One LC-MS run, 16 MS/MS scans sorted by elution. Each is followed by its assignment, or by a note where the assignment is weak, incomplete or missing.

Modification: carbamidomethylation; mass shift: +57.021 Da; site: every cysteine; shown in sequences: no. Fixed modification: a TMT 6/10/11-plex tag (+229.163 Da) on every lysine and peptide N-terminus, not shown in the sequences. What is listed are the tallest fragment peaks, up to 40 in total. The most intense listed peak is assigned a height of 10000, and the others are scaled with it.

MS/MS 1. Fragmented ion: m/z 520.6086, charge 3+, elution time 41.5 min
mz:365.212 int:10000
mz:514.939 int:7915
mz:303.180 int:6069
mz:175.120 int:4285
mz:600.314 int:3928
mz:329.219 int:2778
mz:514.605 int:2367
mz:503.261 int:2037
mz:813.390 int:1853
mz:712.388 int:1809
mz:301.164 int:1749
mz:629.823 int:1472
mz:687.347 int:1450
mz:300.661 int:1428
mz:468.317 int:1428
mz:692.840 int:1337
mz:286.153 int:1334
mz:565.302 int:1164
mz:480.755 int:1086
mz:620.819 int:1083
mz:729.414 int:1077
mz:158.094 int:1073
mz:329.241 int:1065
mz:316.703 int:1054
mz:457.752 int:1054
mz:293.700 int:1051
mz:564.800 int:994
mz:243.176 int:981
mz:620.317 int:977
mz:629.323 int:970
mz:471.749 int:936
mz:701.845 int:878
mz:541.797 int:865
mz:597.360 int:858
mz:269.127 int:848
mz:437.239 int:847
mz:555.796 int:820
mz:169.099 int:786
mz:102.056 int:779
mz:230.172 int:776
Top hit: no confident match

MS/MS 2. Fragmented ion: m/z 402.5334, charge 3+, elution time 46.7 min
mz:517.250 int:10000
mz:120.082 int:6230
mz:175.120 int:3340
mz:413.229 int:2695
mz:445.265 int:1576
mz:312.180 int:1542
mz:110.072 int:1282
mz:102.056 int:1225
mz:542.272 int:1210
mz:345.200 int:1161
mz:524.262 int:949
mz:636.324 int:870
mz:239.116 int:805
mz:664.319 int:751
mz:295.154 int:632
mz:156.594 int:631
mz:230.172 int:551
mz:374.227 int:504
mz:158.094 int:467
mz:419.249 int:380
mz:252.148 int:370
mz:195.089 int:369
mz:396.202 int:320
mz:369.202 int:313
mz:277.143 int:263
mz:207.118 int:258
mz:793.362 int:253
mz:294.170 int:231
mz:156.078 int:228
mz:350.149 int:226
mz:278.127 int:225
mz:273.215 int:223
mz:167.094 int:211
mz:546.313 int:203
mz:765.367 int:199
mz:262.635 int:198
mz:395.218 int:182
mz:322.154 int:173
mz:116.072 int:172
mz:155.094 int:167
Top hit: N[+0.9840]GDFETHR
Estimated confidence: 99%
Modified residues: deamidation on N1
Explained intensity: 88%
Source protein: Carbonic anhydrase (Dhaf_2660, B8FW74)
Matched peaks:
ion	m/z
b3	517.250
immonium F	120.082
y1	175.120
y3	413.229
y2	312.180
immonium H	110.072
immonium E	102.056
y4	542.272
b1	345.200
y4-18	524.262
a4	636.324
int(TH)	239.116
b4	664.319
y2-17	295.154
y2^2	156.594
tag ion	230.172
a2	374.227
y1-17	158.094
y3-17	396.202
y3^2	207.118
b5	793.362
y2-18	294.170
a5	765.367
y4-18^2	262.635
y3-18	395.218

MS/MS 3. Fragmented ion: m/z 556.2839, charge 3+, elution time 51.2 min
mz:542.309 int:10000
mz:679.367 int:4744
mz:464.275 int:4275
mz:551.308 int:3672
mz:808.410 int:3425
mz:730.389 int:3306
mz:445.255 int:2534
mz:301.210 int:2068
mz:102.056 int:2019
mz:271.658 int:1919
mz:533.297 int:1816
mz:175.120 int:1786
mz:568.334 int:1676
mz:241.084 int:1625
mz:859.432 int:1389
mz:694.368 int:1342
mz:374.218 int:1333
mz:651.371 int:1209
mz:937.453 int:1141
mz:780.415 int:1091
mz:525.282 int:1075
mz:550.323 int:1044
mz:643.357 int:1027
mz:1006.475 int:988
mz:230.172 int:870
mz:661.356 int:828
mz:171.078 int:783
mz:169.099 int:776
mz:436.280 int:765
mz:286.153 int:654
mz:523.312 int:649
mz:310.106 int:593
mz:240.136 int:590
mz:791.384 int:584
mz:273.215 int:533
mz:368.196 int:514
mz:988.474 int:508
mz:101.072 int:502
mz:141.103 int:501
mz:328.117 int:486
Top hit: AYSQEESTPAAQR
Estimated confidence: 99%
Modified residues: only the fixed ones
Explained intensity: 89%
Source protein: Ribosomal protein uS12 methylthiotransferase RimO (rimO, Q24W37)
Specificity: one end was not made by the enzyme
Matched peaks:
ion	m/z
y5	542.309
b4	679.367
b2	464.275
b3	551.308
b5	808.410
y7	730.389
y4	445.255
b1	301.210
immonium E	102.056
y5^2	271.658
b3-18	533.297
y1	175.120
y8	859.432
y3	374.218
a4	651.371
b6	937.453
a5	780.415
y5-17	525.282
y6	643.357
b7-18	1006.475
tag ion	230.172
b4-18	661.356
int(PA)	169.099
a2	436.280
y2-17	286.153
a3	523.312
int(PAA)	240.136
b5-17	791.384
a1	273.215
int(PAAQ)	368.196
y9	988.474
immonium Q	101.072
int(PA-28)	141.103

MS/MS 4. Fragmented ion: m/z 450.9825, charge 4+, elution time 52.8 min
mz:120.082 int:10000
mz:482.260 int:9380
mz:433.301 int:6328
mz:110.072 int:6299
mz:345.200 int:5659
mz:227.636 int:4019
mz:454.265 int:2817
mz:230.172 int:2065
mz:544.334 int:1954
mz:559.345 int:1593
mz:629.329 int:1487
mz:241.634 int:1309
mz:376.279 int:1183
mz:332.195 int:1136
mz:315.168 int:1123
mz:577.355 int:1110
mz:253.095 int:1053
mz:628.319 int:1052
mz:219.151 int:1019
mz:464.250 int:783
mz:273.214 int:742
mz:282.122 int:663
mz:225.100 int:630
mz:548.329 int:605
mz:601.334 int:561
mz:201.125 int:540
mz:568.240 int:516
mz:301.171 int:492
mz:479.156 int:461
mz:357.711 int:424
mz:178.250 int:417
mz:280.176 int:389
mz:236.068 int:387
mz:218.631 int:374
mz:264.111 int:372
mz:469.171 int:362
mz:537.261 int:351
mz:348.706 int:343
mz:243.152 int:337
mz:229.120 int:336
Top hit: DHFVEDDH[+15.9949]QGK
Estimated confidence: 60%
Matched peaks:
ion	m/z
immonium F	120.082
b2	482.260
y2	433.301
immonium H	110.072
b1	345.200
a2	454.265
tag ion	230.172
y3-17	544.334
b3	629.329
b2^2	241.634
y1	376.279
b3^2	315.168
b2-18	464.250
int(H[+15.9949]Q)	282.122
a3	601.334
int(VE-28)	201.125
y4^2	357.711
y7^2	537.261
int(VE)	229.120

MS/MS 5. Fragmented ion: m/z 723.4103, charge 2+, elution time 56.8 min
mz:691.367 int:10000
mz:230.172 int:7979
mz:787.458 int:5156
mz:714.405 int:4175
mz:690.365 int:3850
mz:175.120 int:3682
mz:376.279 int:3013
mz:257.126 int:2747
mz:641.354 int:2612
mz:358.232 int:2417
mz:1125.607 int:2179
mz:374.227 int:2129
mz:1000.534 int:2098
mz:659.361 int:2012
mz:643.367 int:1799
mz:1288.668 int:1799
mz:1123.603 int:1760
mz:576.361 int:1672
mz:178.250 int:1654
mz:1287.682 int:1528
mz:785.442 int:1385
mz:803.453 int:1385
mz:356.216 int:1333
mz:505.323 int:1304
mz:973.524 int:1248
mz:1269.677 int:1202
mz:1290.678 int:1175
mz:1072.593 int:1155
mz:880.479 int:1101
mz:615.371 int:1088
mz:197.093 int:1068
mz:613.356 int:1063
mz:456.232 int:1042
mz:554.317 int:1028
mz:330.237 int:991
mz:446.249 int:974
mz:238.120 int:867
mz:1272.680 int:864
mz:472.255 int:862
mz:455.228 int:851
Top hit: not identified

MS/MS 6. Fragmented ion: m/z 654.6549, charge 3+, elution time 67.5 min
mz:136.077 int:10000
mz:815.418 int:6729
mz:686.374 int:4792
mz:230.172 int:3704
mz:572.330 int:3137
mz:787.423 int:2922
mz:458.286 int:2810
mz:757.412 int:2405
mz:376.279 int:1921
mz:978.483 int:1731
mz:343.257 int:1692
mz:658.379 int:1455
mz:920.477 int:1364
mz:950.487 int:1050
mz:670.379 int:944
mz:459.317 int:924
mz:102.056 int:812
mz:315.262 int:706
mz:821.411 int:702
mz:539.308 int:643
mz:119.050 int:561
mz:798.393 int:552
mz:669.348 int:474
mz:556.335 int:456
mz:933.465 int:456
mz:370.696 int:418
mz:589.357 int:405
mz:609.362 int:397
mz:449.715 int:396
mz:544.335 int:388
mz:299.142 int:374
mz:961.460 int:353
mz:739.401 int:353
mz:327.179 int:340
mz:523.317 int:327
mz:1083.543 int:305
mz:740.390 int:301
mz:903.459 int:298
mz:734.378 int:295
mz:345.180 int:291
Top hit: IDNNEYYSNN[-17.0265]M[+15.9949]K
Estimated confidence: 35%
Not ruled out: IDNNEYYSN[-17.0265]NM[+15.9949]K (35%)
The site of the modification is ambiguous.
Matched peaks under the best match:
ion	m/z
immonium Y	136.077
b5	815.418
b4	686.374
tag ion	230.172
b3	572.330
a5	787.423
b2	458.286
y5-64	757.412
y1	376.279
b6	978.483
b1	343.257
a4	658.379
y6-64	920.477
a6	950.487
y4-64	670.379
y2-64	459.317
immonium E	102.056
a1	315.262
y5	821.411
b5-17	798.393
b4-17	669.348
y3-64	556.335
a3	544.335
b6-17	961.460
y2	523.317
y7-64	1083.543
y4	734.378

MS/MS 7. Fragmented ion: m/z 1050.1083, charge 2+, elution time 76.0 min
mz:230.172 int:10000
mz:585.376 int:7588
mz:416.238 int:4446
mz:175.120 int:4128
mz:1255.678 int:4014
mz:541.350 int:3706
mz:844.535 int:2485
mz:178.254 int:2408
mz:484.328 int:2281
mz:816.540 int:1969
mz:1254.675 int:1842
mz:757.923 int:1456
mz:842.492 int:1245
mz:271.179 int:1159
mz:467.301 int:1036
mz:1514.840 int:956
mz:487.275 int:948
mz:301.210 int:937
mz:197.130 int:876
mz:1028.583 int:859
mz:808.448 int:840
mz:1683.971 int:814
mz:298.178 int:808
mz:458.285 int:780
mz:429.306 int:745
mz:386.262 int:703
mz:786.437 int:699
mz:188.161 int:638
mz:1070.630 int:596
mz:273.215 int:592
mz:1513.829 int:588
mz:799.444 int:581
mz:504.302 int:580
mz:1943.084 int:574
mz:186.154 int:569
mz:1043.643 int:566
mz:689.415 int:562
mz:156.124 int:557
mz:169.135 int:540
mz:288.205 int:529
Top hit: ADAKPEINTDTPVIR picked at isotope +1
Estimated confidence: 99%
Modified residues: only the fixed ones
Explained intensity: 74%
Source protein: Cytochrome c family protein (Dhaf_0258, B8G0Q7)
Matched peaks:
ion	m/z
tag ion	230.172
y5	585.376
b2	416.238
y1	175.120
y11+i	1255.678
b4	844.535
y4	484.328
a4	816.540
y11	1254.675
y2-17	271.179
y4-17	467.301
b10+i	1514.840
b3	487.275
b1	301.210
int(PV)	197.130
y9	1028.583
int(TPV)	298.178
int(AK)	429.306
b6	1070.630
a1	273.215
b10	1513.829
int(PV-28)	169.135
y2	288.205

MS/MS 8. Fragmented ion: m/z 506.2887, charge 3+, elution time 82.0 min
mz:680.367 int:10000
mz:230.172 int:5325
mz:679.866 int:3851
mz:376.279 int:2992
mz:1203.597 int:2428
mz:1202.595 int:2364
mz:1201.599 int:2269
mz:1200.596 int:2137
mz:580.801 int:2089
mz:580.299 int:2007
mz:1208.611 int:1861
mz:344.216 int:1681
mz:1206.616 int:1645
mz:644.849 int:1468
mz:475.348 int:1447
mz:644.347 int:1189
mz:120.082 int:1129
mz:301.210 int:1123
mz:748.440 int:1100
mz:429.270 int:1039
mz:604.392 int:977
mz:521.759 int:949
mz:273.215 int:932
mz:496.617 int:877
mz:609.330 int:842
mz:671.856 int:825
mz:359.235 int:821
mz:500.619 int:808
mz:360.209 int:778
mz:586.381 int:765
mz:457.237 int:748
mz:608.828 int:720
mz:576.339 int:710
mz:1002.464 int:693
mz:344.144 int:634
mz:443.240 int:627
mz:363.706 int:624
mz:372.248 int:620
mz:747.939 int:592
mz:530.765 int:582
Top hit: AAGFSVEEVK with a sodium ion in place of a proton (+21.982 Da); the site is not settled
Estimated confidence: 90%
Source protein: Putative cell wall binding repeat 2-containing protein (Dhaf_4483, B8FWI6)
Matched peaks:
ion	m/z
tag ion	230.172
y1	376.279
y2	475.348
immonium F	120.082
b1	301.210
b3	429.270
y3	604.392
a1	273.215
y9^2+i	609.330
parent-17^3	500.619
y3-18	586.381
y9^2	608.828
b4	576.339
b2	372.248

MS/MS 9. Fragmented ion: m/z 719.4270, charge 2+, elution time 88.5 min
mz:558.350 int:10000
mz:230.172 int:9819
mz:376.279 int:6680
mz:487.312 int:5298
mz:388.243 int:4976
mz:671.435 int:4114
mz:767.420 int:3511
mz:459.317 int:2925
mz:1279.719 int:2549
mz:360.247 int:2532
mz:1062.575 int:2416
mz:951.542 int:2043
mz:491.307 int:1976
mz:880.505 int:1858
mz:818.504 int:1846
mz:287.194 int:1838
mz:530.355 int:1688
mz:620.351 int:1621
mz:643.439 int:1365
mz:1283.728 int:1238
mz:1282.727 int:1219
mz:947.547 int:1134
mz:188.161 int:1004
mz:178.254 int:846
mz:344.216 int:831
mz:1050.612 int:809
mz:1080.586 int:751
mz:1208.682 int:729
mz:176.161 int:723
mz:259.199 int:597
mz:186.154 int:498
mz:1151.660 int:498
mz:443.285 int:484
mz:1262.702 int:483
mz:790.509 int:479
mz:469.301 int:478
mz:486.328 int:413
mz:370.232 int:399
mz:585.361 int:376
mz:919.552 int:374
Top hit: GTVAIFEDK
Estimated confidence: 99%
Modified residues: only the fixed ones
Explained intensity: 85%
Source protein: Pyridoxamine 5'-phosphate oxidase-related FMN-binding (Dhaf_2119, B8FS17)
Specificity: one end was not made by the enzyme
Matched peaks:
ion	m/z
b4	558.350
tag ion	230.172
y1	376.279
b3	487.312
b2	388.243
b5	671.435
y4	767.420
a3	459.317
a2	360.247
b8	1062.575
y6	951.542
y2	491.307
y5	880.505
b6	818.504
b1	287.194
a4	530.355
y3	620.351
a5	643.439
b7	947.547
y7	1050.612
a1	259.199
y8	1151.660
a6	790.509
b3-18	469.301
b2-18	370.232
a7	919.552

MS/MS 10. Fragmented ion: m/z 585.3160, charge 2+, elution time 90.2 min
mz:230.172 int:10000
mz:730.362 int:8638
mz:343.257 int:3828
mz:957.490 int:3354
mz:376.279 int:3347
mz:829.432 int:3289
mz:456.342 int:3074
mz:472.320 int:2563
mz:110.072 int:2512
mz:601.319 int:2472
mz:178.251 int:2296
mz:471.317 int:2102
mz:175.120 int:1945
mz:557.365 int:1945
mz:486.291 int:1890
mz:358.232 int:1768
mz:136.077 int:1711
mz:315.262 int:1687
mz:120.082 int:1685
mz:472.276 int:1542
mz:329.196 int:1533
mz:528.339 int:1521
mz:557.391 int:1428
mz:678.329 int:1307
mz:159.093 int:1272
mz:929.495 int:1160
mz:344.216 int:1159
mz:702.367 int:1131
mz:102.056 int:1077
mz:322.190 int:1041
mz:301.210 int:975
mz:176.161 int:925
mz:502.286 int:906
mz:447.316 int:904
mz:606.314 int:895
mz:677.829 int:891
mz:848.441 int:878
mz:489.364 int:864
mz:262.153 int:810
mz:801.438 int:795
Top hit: W[+3.9949]ADLEFR
Estimated confidence: 40%
Matched peaks:
ion	m/z
tag ion	230.172
y1	175.120
immonium F	120.082
immonium W	159.093
immonium E	102.056
y2	322.190
b3	606.314
b5	848.441

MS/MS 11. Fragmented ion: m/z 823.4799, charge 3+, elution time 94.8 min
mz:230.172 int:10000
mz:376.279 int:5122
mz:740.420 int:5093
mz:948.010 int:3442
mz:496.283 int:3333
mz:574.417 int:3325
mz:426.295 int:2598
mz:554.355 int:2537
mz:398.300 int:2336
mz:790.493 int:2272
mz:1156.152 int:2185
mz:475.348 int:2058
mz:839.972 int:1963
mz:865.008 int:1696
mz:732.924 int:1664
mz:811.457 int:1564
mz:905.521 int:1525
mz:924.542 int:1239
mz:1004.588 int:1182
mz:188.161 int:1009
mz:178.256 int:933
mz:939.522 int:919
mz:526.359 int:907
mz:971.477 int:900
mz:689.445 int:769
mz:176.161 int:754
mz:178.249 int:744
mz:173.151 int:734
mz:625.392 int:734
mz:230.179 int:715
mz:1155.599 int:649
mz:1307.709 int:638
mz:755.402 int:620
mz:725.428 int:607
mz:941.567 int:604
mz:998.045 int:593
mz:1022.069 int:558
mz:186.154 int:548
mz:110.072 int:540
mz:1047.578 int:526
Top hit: MRQQAWHVLPW[+3.9949]LDVVK
Estimated confidence: 15%
Not ruled out: MRQQAW[+3.9949]HVLPWLDVVK (15%)
The site of the modification is ambiguous.
Matched peaks under the best match:
ion	m/z
tag ion	230.172
y1	376.279
b13^2	948.010
y3	574.417
y2	475.348
y4	689.445
immonium H	110.072

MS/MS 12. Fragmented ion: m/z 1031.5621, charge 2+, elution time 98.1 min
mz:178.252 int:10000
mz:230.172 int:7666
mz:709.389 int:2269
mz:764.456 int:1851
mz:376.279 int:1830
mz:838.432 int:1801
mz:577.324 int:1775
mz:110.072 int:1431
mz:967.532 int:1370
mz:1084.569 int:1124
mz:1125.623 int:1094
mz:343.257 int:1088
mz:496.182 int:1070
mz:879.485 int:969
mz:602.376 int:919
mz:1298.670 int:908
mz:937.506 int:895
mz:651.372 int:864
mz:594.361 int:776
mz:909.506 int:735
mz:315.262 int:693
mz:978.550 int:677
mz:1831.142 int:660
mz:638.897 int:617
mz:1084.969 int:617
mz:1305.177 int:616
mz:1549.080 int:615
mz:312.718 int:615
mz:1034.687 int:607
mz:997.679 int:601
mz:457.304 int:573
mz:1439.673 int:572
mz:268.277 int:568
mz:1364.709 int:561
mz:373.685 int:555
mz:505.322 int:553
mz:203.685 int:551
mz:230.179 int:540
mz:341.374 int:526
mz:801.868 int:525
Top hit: INHDEVFVDLGW[+31.9898]K
Estimated confidence: 85%
Modified residues: dioxidation on W12
Explained intensity: 54%
Source protein: 4-hydroxy-3-methylbut-2-enyl diphosphate reductase (ispH, B8G2Q3)
Matched peaks:
ion	m/z
tag ion	230.172
b4	709.389
y4	764.456
y1	376.279
b5	838.432
immonium H	110.072
b7	1084.569
y7	1125.623
b1	343.257
int(NHDE)	496.182
y5	879.485
b9	1298.670
b6	937.506
y3	651.372
b3	594.361
a6	909.506
a1	315.262
y6	978.550
b2	457.304

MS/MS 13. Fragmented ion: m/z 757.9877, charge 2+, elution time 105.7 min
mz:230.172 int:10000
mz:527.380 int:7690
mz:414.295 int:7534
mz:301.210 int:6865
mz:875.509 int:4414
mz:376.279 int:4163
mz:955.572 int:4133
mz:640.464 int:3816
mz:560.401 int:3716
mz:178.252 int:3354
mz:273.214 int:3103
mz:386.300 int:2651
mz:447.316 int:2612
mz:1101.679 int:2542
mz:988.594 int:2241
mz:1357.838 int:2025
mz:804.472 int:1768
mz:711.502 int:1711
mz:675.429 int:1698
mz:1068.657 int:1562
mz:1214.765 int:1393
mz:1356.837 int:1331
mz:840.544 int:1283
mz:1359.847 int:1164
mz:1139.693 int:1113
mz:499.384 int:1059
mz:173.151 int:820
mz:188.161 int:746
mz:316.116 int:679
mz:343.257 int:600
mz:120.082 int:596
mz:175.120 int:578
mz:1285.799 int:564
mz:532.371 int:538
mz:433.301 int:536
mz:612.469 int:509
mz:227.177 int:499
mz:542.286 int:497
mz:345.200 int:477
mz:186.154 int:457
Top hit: AILIAEDLAK
Estimated confidence: 99%
Modified residues: only the fixed ones
Explained intensity: 85%
Source protein: Cobalt transport protein (Dhaf_3887, B8FSB5)
Specificity: one end was not made by the enzyme
Matched peaks:
ion	m/z
tag ion	230.172
b3	527.380
b2	414.295
b1	301.210
y6	875.509
y1	376.279
b7	955.572
b4	640.464
y3	560.401
a1	273.214
a2	386.300
y2	447.316
y8	1101.679
y7	988.594
y5	804.472
b5	711.502
y4	675.429
b8	1068.657
y9	1214.765
b6	840.544
b9	1139.693
a3	499.384
int(AED)	316.116
a4	612.469
int(IL)	227.177

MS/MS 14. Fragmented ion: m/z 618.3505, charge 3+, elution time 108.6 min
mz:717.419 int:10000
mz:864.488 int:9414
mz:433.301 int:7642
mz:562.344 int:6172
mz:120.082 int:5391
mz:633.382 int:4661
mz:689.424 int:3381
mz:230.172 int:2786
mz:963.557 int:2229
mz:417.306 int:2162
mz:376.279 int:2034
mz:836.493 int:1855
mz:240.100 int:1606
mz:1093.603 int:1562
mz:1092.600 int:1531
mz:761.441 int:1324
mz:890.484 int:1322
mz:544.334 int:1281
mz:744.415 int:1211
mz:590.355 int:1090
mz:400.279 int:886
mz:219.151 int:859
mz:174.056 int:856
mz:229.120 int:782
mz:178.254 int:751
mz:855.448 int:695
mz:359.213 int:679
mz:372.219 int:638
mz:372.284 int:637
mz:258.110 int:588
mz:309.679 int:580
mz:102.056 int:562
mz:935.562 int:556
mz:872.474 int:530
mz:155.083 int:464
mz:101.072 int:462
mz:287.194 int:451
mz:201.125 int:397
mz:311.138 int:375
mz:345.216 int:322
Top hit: GIW[+31.9898]VFVEQAEGK
Estimated confidence: 90%
Modified residues: dioxidation on W3
Explained intensity: 90%
Source protein: Electron transfer flavoprotein alpha/beta-subunit (Dhaf_2861, B8FXG5)
Matched peaks:
ion	m/z
b4	717.419
b5	864.488
y2	433.301
y3	562.344
immonium F	120.082
y4	633.382
a4	689.424
tag ion	230.172
b6	963.557
y1	376.279
a5	836.493
int(EQ-18)	240.100
b7+i	1093.603
b7	1092.600
y5	761.441
y6	890.484
y3-18	544.334
y5-17	744.415
a3	590.355
b2	400.279
int(VE)	229.120
y5-18^2	372.219
a2	372.284
int(EQ)	258.110
immonium E	102.056
a6	935.562
y6-18	872.474
immonium Q	101.072
b1	287.194
int(VE-28)	201.125

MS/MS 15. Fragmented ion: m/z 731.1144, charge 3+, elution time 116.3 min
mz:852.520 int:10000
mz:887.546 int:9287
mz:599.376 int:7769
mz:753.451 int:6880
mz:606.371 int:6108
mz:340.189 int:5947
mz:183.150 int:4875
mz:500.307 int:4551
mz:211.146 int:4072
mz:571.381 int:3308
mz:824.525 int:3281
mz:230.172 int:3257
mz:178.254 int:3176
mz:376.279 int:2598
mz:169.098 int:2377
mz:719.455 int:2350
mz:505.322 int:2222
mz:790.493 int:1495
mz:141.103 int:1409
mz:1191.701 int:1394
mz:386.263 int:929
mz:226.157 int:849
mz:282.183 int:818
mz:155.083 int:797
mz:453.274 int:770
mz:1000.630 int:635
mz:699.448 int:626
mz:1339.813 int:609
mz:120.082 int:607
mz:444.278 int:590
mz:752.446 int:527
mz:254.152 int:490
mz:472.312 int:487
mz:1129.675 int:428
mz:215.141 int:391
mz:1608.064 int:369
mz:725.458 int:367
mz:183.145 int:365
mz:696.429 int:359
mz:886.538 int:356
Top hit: GVNVPGVPIQ[+0.9840]LPAITEK
Estimated confidence: 99%
Modified residues: deamidation on Q10
Explained intensity: 93%
Source protein: Pyruvate kinase (Dhaf_2755, B8FWG8)
Matched peaks:
ion	m/z
b7	852.520
y6	887.546
b4	599.376
b6	753.451
y3	606.371
int(PIQ[+0.9840])	340.189
int(PI-28)	183.150
b3	500.307
int(PI)	211.146
a4	571.381
a7	824.525
tag ion	230.172
y1	376.279
int(PA)	169.098
y4	719.455
y2	505.322
y5	790.493
int(PA-28)	141.103
b10	1191.701
b2	386.263
int(LPA)	282.183
int(PG)	155.083
int(PIQ[+0.9840]L)	453.274
y7	1000.630
y10	1339.813
y6^2	444.278
int(VPG)	254.152
a3	472.312
y8	1129.675
int(IT)	215.141
a6	725.458
b5	696.429

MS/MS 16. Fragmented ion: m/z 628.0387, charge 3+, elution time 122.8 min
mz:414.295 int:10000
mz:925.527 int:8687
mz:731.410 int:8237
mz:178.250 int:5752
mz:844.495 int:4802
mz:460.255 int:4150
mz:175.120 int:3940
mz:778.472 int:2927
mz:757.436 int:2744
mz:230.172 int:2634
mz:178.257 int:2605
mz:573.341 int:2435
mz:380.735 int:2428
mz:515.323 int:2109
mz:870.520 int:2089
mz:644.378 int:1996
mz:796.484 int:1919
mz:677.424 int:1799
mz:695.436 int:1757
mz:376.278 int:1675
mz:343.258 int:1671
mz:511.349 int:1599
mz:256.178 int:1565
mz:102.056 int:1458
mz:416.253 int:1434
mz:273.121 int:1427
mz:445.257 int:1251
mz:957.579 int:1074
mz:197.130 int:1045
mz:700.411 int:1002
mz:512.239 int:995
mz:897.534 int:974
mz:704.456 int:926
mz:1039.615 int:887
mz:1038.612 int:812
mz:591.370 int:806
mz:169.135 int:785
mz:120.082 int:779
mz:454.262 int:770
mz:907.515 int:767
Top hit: LAPPSTEILSALGLDR
Estimated confidence: 99%
Modified residues: only the fixed ones
Explained intensity: 69%
Source protein: Periplasmic binding protein (Dhaf_3249, B8G1L5)
Specificity: one end was not made by the enzyme
Matched peaks:
ion	m/z
b2	414.295
b7	925.527
y7	731.410
y8	844.495
y4	460.255
y1	175.120
b6-18	778.472
tag ion	230.172
y5	573.341
y6	644.378
b6	796.484
b5-18	677.424
b5	695.436
b1	343.258
b3	511.349
immonium E	102.056
y2-17	273.121
y9	957.579
int(PPSTE)	512.239
a7	897.534
b8+i	1039.615
b8	1038.612
b7-18	907.515

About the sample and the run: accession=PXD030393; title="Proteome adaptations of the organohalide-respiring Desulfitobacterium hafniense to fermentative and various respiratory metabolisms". Sample from Desulfitobacterium hafniense DCB-2. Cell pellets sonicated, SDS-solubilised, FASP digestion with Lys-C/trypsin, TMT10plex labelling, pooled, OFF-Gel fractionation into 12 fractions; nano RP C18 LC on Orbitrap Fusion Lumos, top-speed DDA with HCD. The sample: strain: DCB-2; material: cells; extract: OFF-Gel peptide fraction; fraction: 02. The peptides come from proteins digested with trypsin. MS/MS on Orbitrap Fusion Lumos, fragmentation by HCD.